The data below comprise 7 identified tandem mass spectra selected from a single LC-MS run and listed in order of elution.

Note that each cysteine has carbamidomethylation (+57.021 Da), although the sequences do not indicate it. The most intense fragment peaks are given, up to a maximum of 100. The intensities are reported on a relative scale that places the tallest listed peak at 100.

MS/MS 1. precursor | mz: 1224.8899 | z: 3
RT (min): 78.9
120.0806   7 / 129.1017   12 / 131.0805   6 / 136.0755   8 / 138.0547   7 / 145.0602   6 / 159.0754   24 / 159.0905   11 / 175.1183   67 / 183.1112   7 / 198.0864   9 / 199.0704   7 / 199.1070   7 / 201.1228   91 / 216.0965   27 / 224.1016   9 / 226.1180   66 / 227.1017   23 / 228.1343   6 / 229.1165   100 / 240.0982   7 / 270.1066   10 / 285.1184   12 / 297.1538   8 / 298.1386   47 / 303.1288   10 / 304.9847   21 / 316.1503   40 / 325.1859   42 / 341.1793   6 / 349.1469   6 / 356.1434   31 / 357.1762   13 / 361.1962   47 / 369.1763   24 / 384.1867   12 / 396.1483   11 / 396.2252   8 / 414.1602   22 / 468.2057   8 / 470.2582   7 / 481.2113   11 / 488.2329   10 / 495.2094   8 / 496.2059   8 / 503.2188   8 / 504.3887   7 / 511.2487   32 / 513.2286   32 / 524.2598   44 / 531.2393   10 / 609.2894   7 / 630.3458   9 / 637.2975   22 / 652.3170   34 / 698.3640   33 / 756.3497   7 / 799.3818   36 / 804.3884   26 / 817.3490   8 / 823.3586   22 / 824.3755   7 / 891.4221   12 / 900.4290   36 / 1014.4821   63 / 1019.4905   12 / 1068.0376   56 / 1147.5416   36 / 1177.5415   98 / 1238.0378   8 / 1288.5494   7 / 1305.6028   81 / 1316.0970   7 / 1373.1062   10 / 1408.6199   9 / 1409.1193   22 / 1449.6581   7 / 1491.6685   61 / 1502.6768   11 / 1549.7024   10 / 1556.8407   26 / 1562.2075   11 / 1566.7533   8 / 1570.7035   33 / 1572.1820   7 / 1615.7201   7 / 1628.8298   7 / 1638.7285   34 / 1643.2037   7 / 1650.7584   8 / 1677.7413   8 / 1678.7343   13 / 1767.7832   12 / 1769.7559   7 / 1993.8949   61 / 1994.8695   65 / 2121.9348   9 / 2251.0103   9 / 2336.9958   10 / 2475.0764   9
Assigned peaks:
| m/z | ion |
|---|---|
| 175.1183 | y1 +R |
| 361.1962 | y2 +W |
| 524.2598 | y3 +Y |
| 652.3170 | y4 +Q |
| 799.3818 | y5 +F |
| 900.4290 | y6 +T |
| 1014.4821 | y7 +N |
| 1177.5415 | y8 +Y |
| 1305.6028 | y9 +Q |
| 1491.6685 | y10 +W |
| 1638.7285 | y11 +F |
| 1767.7832 | y12 +E |
| 1993.8949 | y14 +PE |
| 2121.9348 | y15 +Q |
| 2336.9958 | y17 +SQ |
| 1373.1062 | y21^2 |
| 1408.6199 | y22^2 +A |
| 1570.7035 | y25^2 +PQV |
| 229.1165 | b2 +VE |
| 316.1503 | b3 +S |
| 531.2393 | b6 +AGS |
| 756.3497 | b8 +PQ |
| 1549.7024 | b16 |
| 1288.5494 | y9-17 |
| 1449.6581 | y23-17^2 |
| 1562.2075 | y25-17^2 |
| 298.1386 | b3-18 |
| 369.1763 | b4-18 |
| 513.2286 | b6-18 |
| 201.1228 | a2 |
| 131.0805 | int SA-28 |
| 145.0602 | int GS |
| 159.0754 | int SA |
| 198.0864 | int SQ-18 |
| 199.1070 | int PE-28 |
| 216.0965 | int SQ |
| 226.1180 | int PQ |
| 227.1017 | int PE |
| 228.1343 | int QV |
| 303.1288 | int SAGS |
| 325.1859 | int PQV |
| 356.1434 | int PEE |
| 396.2252 | int PQVA |
| 481.2113 | int HSQQ |
| 511.2487 | int PQVAD |
| 817.3490 | int PEEFWQ |
| 120.0806 | immonium F |
| 136.0755 | immonium Y |
| 159.0905 | immonium W |
| 1409.1193 | y22^2 isotope |
Likeliest peptide: VESAGSPQVADGVHSQQPEEFWQYNTFQYWR via the M+2 peak (confidence 98%)

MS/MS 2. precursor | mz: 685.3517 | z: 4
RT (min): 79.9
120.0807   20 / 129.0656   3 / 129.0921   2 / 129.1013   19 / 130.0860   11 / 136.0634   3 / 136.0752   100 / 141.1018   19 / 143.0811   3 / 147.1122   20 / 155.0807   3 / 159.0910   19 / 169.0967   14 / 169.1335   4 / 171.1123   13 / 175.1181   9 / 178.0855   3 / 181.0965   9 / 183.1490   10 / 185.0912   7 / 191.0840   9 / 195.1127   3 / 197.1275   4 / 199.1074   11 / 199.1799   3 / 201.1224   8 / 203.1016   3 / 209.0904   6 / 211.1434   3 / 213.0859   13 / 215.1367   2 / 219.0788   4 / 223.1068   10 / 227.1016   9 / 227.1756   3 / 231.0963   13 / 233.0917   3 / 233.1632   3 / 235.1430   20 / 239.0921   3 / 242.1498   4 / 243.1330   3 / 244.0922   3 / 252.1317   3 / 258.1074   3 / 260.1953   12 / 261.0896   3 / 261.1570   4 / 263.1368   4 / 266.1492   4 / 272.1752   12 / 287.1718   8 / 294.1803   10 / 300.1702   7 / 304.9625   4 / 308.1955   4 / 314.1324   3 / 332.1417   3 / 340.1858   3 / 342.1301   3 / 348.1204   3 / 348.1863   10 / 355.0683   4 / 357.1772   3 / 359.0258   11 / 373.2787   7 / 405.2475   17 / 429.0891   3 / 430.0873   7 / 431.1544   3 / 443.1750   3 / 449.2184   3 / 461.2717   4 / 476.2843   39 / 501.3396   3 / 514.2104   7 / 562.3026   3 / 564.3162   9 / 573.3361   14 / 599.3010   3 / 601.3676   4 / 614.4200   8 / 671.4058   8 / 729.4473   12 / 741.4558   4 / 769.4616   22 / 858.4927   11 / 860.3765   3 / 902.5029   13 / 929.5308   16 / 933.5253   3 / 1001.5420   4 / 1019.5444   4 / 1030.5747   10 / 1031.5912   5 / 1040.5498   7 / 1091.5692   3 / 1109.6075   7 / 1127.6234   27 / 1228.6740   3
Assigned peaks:
| m/z | ion |
|---|---|
| 147.1122 | y1 +K |
| 260.1953 | y2 +L |
| 373.2787 | y3 +L |
| 501.3396 | y4 +Q |
| 614.4200 | y5 +I |
| 729.4473 | y6 +D |
| 858.4927 | y7 +E |
| 929.5308 | y8 +A |
| 1030.5747 | y9 +T |
| 1127.6234 | y10 +P |
| 564.3162 | y10^2 |
| 1228.6740 | y11 +T |
| 169.0967 | b2 +AP |
| 266.1492 | b3 +P |
| 476.2843 | b5 +PL |
| 573.3361 | b6 +P |
| 769.4616 | b8 +PV |
| 1019.5444 | b10 +YS |
| 129.1013 | y1-18 |
| 130.0860 | y1-17 |
| 1109.6075 | y10-18 |
| 1001.5420 | b10-18 |
| 141.1018 | a2 |
| 169.1335 | int PV-28 |
| 171.1123 | int TP-28 |
| 181.0965 | int TP-18 |
| 183.1490 | int PL-28 |
| 191.0840 | int SM-28 |
| 195.1127 | int PP |
| 197.1275 | int PV |
| 199.1074 | int TP |
| 199.1799 | int LL-28 |
| 203.1016 | int ET-28 |
| 211.1434 | int PL |
| 213.0859 | int ET-18 |
| 219.0788 | int SM |
| 227.1756 | int LL |
| 231.0963 | int ET |
| 235.1430 | int VY-28 |
| 242.1498 | int IQ |
| 261.0896 | int ME |
| 263.1368 | int VY |
| 294.1803 | int PPV |
| 308.1955 | int PPL |
| 314.1324 | int TET-18 |
| 332.1417 | int TET |
| 348.1204 | int SME |
| 357.1772 | int DIQ |
| 405.2475 | int PPPL |
| 514.2104 | int PTAED |
| 601.3676 | int PPLPPV |
| 136.0752 | immonium Y |
Likeliest peptide: APPPLPPVYSMETETPTAEDIQLLK via the M+1 peak (confidence 99%)

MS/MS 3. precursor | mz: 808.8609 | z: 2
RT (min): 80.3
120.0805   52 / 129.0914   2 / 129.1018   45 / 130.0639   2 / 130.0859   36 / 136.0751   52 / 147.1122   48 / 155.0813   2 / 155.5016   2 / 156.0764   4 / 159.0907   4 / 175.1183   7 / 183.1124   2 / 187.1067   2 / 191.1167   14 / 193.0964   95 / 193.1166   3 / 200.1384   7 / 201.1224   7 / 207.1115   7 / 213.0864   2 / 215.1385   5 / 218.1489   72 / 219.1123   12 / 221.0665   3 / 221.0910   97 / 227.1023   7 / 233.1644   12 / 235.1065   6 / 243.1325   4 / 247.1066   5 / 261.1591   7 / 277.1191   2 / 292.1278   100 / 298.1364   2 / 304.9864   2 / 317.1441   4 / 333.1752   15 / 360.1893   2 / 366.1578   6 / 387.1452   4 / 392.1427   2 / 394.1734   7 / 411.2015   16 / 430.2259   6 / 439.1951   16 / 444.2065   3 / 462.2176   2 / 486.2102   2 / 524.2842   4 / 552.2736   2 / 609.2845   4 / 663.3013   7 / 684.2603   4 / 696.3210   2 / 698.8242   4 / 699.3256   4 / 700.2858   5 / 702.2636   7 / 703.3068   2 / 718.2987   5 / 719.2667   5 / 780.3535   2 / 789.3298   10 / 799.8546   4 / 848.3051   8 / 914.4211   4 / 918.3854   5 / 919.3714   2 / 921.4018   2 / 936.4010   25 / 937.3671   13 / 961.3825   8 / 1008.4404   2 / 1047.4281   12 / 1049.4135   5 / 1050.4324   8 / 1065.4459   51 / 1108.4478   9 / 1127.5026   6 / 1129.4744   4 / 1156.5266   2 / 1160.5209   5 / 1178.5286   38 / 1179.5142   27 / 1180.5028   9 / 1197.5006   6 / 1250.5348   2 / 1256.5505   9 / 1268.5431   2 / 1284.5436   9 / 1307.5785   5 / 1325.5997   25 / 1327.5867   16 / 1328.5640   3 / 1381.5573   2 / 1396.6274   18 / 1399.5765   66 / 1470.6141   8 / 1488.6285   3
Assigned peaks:
| m/z | ion |
|---|---|
| 147.1122 | y1 +K |
| 218.1489 | y2 +A |
| 333.1752 | y3 +D |
| 462.2176 | y4 +E |
| 609.2845 | y5 +F |
| 696.3210 | y6 +S |
| 914.4211 | y8 +FA |
| 1065.4459 | y9 +E[+21.9819] |
| 1178.5286 | y10 +I |
| 1325.5997 | y11 +F |
| 663.3013 | y11^2 |
| 1396.6274 | y12 +A |
| 698.8242 | y12^2 |
| 780.3535 | y13^2 +Y |
| 221.0910 | b2 +GY |
| 292.1278 | b3 +A |
| 439.1951 | b4 +F |
| 552.2736 | b5 +I |
| 703.3068 | b6 +E[+21.9819] |
| 921.4018 | b8 +FA |
| 1008.4404 | b9 +S |
| 1284.5436 | b11 +FE |
| 1399.5765 | b12 +D |
| 1470.6141 | b13 +A |
| 129.1018 | y1-18 |
| 130.0859 | y1-17 |
| 200.1384 | y2-18 |
| 201.1224 | y2-17 |
| 444.2065 | y4-18 |
| 1047.4281 | y9-18 |
| 1160.5209 | y10-18 |
| 1307.5785 | y11-18 |
| 1381.5573 | b12-18 |
| 193.0964 | a2 |
| 411.2015 | a4 |
| 524.2842 | a5 |
| 1256.5505 | a11 |
| 799.8546 | precursor-18^2 |
| 191.1167 | int AF-28 |
| 207.1115 | int YA-28 |
| 219.1123 | int AF |
| 233.1644 | int FI-28 |
| 235.1065 | int YA |
| 261.1591 | int FI |
| 277.1191 | int FE |
| 392.1427 | int FED |
| 120.0805 | immonium F |
| 136.0751 | immonium Y |
| 699.3256 | y12^2 isotope |
Likeliest peptide: GYAFIEFASFEDAK with a sodium ion in place of a proton (+21.982 Da) (unlocalised) (confidence 90%)

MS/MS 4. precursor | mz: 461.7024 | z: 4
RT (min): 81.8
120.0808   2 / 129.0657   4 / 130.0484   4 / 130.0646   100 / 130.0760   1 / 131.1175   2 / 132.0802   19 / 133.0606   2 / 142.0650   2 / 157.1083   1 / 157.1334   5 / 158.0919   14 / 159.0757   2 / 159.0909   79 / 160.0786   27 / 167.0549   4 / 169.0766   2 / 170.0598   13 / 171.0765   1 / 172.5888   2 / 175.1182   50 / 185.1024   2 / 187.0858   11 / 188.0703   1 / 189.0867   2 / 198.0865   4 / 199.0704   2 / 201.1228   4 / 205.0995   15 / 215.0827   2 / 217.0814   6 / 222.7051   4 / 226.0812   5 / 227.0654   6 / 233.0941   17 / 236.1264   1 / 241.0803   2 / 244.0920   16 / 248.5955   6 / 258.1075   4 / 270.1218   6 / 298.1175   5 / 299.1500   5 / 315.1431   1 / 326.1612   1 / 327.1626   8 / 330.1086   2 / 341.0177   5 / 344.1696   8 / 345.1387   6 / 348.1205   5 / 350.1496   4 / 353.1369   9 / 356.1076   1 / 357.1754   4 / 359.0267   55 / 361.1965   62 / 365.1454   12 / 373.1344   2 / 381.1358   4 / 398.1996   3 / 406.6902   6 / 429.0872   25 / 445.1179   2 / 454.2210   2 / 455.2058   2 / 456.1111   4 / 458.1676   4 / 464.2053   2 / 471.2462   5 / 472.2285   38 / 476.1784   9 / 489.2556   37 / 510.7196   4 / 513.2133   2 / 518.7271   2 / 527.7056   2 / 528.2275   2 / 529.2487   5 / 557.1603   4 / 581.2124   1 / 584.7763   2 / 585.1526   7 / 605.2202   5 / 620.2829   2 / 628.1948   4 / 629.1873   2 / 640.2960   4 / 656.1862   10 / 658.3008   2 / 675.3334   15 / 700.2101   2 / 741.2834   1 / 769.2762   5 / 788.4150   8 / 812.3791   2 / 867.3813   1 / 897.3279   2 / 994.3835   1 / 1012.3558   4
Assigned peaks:
| m/z | ion |
|---|---|
| 175.1182 | y1 +R |
| 361.1965 | y2 +W |
| 489.2556 | y3 +Q |
| 675.3334 | y4 +W |
| 788.4150 | y5 +L |
| 464.2053 | y6^2 +D[+23.9581] |
| 528.2275 | y7^2 +Q |
| 584.7763 | y8^2 +I |
| 233.0941 | b2 +MT |
| 348.1205 | b3 +D |
| 476.1784 | b4 +Q |
| 605.2202 | b5 +E |
| 157.1083 | y1-18 |
| 158.0919 | y1-17 |
| 344.1696 | y2-17 |
| 172.5888 | y2-17^2 |
| 471.2462 | y3-18 |
| 472.2285 | y3-17 |
| 658.3008 | y4-17 |
| 215.0827 | b2-18 |
| 330.1086 | b3-18 |
| 458.1676 | b4-18 |
| 205.0995 | a2 |
| 189.0867 | int TD-28 |
| 199.0704 | int TD-18 |
| 217.0814 | int TD |
| 244.0920 | int DQ |
| 258.1075 | int QE |
| 315.1431 | int WQ |
| 345.1387 | int TDQ |
| 373.1344 | int DQE |
| 381.1358 | int IQD[+23.9581] |
| 159.0909 | immonium W |
Likeliest peptide: MTDQEAIQDLWQWR with an aluminium ion in place of three protons (+23.958 Da); the site is not settled (confidence 90%)

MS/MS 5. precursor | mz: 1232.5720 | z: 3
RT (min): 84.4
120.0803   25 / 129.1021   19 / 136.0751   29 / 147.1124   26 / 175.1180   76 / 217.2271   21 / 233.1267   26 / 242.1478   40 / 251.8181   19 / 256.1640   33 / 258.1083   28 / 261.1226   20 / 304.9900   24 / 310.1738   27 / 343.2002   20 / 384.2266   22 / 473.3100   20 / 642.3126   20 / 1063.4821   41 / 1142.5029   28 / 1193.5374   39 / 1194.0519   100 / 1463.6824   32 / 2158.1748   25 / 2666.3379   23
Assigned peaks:
| m/z | ion |
|---|---|
| 175.1180 | y1 +R |
| 1142.5029 | y9 |
| 1463.6824 | y12 +HLA |
| 1063.4821 | y18^2 |
| 1193.5374 | y20^2 +PY |
| 256.1640 | b3 +AAL |
| 384.2266 | b4 +Q |
| 642.3126 | b6 +EE |
| 233.1267 | int PY-28 |
| 242.1478 | int LQ |
| 258.1083 | int QE |
| 261.1226 | int PY |
| 120.0803 | immonium F |
| 136.0751 | immonium Y |
Likeliest peptide: AALQEEADYFGIPYPYSLSDHLANEMETYSLR via the M+2 peak (confidence 90%)

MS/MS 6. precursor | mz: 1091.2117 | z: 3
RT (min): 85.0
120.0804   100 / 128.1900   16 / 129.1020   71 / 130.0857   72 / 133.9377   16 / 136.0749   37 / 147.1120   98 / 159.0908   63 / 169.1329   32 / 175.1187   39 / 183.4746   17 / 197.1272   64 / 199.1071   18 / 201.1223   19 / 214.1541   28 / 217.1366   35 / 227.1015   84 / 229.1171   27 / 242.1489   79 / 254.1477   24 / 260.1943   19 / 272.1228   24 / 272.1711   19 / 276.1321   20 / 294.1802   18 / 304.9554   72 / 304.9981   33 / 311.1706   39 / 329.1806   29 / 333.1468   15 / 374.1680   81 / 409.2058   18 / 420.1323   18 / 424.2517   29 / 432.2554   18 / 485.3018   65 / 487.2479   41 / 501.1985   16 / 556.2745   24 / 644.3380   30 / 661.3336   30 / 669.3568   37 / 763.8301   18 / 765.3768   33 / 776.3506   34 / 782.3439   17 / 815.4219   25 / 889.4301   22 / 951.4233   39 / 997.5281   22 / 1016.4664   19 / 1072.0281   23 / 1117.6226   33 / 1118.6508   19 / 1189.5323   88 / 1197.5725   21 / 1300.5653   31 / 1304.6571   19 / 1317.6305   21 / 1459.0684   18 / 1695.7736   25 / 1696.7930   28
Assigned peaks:
| m/z | ion |
|---|---|
| 147.1120 | y1 +K |
| 432.2554 | y3 +WV |
| 661.3336 | y5 +DN |
| 776.3506 | y6 +D |
| 889.4301 | y7 +I |
| 1189.5323 | y10 +GQD |
| 242.1489 | b2 +QL |
| 329.1806 | b3 +S |
| 815.4219 | b7 |
| 129.1020 | y1-18 |
| 130.0857 | y1-17 |
| 1300.5653 | y11-17 |
| 311.1706 | b3-18 |
| 424.2517 | b4-18 |
| 997.5281 | b9-18 |
| 214.1541 | a2 |
| 254.1477 | int PVG |
| 374.1680 | int PEF |
| 487.2479 | int LPEF |
| 120.0804 | immonium F |
| 159.0908 | immonium W |
Likeliest peptide: QLSLPEFISLPVGTVENQQGQDIDDNWVK via the M+2 peak (confidence 90%)

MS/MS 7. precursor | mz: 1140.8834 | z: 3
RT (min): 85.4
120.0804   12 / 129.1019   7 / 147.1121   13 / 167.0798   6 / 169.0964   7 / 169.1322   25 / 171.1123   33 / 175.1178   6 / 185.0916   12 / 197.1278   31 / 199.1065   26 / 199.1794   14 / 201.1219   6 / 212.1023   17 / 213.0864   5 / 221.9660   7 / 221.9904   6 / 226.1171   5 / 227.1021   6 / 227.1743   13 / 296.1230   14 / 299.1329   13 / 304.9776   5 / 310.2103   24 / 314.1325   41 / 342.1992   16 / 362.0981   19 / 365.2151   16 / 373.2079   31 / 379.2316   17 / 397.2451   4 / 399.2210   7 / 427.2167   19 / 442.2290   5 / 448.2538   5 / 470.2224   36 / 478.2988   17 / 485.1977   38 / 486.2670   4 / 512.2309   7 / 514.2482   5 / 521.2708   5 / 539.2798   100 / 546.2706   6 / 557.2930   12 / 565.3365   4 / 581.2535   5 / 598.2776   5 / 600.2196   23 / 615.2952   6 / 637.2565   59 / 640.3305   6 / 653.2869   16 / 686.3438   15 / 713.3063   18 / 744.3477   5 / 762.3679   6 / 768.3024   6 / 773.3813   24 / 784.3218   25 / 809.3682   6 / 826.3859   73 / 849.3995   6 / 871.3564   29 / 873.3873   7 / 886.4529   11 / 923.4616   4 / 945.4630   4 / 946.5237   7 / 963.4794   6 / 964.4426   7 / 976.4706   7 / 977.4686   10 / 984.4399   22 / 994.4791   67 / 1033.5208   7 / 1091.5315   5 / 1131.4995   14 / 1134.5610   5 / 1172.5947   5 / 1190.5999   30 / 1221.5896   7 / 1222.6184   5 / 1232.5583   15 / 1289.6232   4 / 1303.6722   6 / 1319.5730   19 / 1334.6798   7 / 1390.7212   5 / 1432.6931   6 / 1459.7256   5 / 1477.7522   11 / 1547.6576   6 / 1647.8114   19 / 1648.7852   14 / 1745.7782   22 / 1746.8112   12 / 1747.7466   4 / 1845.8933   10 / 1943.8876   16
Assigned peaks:
| m/z | ion |
|---|---|
| 147.1121 | y1 +K |
| 373.2079 | y3 +PE |
| 637.2565 | y5 +PS[+79.9663] |
| 784.3218 | y6 +F |
| 871.3564 | y7 +S |
| 984.4399 | y8 +L |
| 1131.4995 | y9 +F |
| 1232.5583 | y10 +T |
| 1319.5730 | y11 +S |
| 1432.6931 | y12 +L |
| 1745.7782 | y15 +PTD |
| 1943.8876 | y17 +PT |
| 227.1743 | b2 +IL |
| 342.1992 | b3 +D |
| 640.3305 | b6 +PNS |
| 826.3859 | b8 +GE |
| 923.4616 | b9 +P |
| 994.4791 | b10 +A |
| 1091.5315 | b11 +P |
| 1190.5999 | b12 +V |
| 1303.6722 | b13 +L |
| 1390.7212 | b14 +S |
| 1477.7522 | b15 +S |
| 129.1019 | y1-18 |
| 442.2290 | y4-98 |
| 539.2798 | y5-98 |
| 686.3438 | y6-98 |
| 773.3813 | y7-98 |
| 886.4529 | y8-98 |
| 1033.5208 | y9-98 |
| 1134.5610 | y10-98 |
| 1334.6798 | y12-98 |
| 1647.8114 | y15-98 |
| 1845.8933 | y17-98 |
| 1289.6232 | y24-17^2 |
| 809.3682 | b8-17 |
| 976.4706 | b10-18 |
| 977.4686 | b10-17 |
| 1172.5947 | b12-18 |
| 1459.7256 | b15-18 |
| 199.1794 | a2 |
| 167.0798 | int SP-18 |
| 169.0964 | int PA |
| 169.1322 | int PV-28 |
| 171.1123 | int PT-28 |
| 185.0916 | int SP |
| 197.1278 | int PV |
| 199.1065 | int PT |
| 201.1219 | int LS |
| 212.1023 | int PN |
| 213.0864 | int DP |
| 227.1021 | int EP |
| 296.1230 | int PTD-18 |
| 299.1329 | int PNS |
| 310.2103 | int PVL |
| 314.1325 | int PTD |
| 365.2151 | int PAPV |
| 397.2451 | int PVLS |
| 427.2167 | int PTDL |
| 478.2988 | int PAPVL |
| 485.1977 | int PNSGE |
| 512.2309 | int PTPTD |
| 514.2482 | int PTDLS |
| 615.2952 | int PTDLST |
| 120.0804 | immonium F |
Likeliest peptide: ILDPNSGEPAPVLSSPTPTDLSTFLSFPS[+79.9663]PEK (confidence 99%)

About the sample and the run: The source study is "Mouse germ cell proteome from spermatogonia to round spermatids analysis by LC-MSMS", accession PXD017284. The biological source of the sample is Mus musculus. The digest was prepared with trypsin. The fragmentation method was HCD, and the measurements were made on Q Exactive HF.